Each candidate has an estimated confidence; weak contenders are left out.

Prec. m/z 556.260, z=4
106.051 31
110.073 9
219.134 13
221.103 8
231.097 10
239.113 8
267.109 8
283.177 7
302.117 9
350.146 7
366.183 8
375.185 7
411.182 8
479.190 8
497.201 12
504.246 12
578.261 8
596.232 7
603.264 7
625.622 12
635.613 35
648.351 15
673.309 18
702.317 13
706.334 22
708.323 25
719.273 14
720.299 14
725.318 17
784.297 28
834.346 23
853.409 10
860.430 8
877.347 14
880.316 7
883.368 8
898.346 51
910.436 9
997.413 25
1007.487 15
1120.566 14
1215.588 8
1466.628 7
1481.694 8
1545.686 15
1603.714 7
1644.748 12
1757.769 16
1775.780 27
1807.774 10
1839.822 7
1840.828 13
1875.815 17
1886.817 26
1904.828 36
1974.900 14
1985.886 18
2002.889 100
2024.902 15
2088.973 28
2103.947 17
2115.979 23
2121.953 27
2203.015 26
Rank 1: VPGM(ox)HTEDNPGKVEHTEELS [0.85]; alternatively another sequence or form [0.15]
Molecular formula: C92H144N26O36S
Calculated mass: 2220.9957 Da
Share of listed intensity explained: 17%
Bond coverage: 7 of 19
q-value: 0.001
Neutral mass: 2221.011 Da
Identified fragments:
106.05 y1
708.32 y19^3
997.41 b9
706.33 b19^3
1985.89 b18-H2O
219.13 y2
1644.75 b15
625.62 b17^3
110.07 imm H
1215.59 b12-CH4SO
883.37 b8

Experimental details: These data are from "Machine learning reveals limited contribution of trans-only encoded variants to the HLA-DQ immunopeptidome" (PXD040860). Sample origin: Homo sapiens. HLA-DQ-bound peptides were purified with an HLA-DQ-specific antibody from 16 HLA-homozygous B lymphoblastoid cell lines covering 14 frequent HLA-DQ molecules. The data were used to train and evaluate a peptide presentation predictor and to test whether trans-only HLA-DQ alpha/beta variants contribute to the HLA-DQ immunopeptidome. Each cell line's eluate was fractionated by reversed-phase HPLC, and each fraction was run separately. Conditions of this sample: run type: fraction series; strain: IHW09090; material: HLA-homozygous B lymphoblastoid cells; medium: RPMI with 15% fetal bovine serum and sodium pyruvate; extract: HLA-DQ-bound peptides (SPVL3 antibody affinity eluate); fraction: RP-HPLC fraction 17. The peptides under study were measured in the absence of a protease digestion step. Run on TripleTOF 5600.